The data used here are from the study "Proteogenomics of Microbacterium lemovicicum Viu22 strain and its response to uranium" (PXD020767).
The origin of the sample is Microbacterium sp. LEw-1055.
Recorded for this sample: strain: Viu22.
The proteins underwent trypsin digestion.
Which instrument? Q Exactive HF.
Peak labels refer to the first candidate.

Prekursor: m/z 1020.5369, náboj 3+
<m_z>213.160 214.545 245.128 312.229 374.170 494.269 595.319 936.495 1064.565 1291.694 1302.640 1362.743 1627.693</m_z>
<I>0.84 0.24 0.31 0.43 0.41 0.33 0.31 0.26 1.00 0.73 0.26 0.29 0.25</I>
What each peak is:
494.269: y_4
595.319: y_5 +T
1064.565: y_9
1291.694: y_11 +NI
1362.743: y_12 +A
213.160: b_2 +VL
312.229: b_3 +V
245.128: int(PF)
374.170: int(EPF)
Sequences that fit:
1) VLVLDEPFESVDPVSAANIQDILTGYVR, 90%
Elemental formula: C138H219N33O45
Theoretical neutral mass: 3058.5863 Da
Precursor error: +0.8 ppm
Share of listed intensity explained: 82%
Measured neutral mass: 3058.589 Da